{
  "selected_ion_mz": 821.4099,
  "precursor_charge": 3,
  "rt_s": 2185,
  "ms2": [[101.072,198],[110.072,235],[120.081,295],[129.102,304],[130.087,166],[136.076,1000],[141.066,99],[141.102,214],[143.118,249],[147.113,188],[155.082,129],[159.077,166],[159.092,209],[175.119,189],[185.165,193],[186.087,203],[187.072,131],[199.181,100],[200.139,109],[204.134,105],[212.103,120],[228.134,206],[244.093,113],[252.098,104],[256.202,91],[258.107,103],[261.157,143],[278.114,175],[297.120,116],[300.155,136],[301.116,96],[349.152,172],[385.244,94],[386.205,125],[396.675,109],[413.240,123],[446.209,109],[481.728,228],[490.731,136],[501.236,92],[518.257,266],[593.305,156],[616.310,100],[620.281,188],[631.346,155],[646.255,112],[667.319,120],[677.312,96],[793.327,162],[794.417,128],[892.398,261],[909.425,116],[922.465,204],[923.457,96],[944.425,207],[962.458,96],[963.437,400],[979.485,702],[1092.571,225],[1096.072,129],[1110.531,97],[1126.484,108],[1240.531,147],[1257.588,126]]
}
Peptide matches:
1. [Carbamidomethyl]-QQPDHFVAYNLIGGAYLNEQK (50%)
2. something else (50%)
Identified fragments: Imm-Y 136.076, y9+ 979.485, b8-NH3+ 963.437, y1-H2O+ 129.102, Imm-F 120.081, y4+ 518.257, b7-NH3+ 892.398, Imm-H 110.072, b8-H2O++ 481.728, y10+ 1092.571, internal NL 228.134, y8+ 922.465, b1+ 186.087, Imm-Q 101.072, y1+ 147.113, b10-H2O++ 620.281, internal YN 278.114, internal AYN 349.152, y1-NH3+ 130.087, b6-NH3+ 793.327, y5+ 631.346, b10-NH3+ 1240.531, b8++ 490.731, y3-H2O+ 386.205, internal PDHFVA 667.319, b2-NH3+ 297.120, b7+ 909.425, internal NE 244.093, b5-NH3+ 646.255, b6-H2O++ 396.675, b7-H2O++ 446.209, internal NL-CO 200.139, internal EQ 258.107, b8-H2O+ 962.458, b11-NH3++ 677.312, y4-NH3+ 501.236

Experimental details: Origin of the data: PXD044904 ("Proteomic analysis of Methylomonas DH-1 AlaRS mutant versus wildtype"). Sample: Methylomonas sp. The sample: strain: DH-1; material: cells; medium: nitrate mineral salts medium with 20% methane. Digest: trypsin. Instrument = Q Exactive Plus; fragmentation = HCD.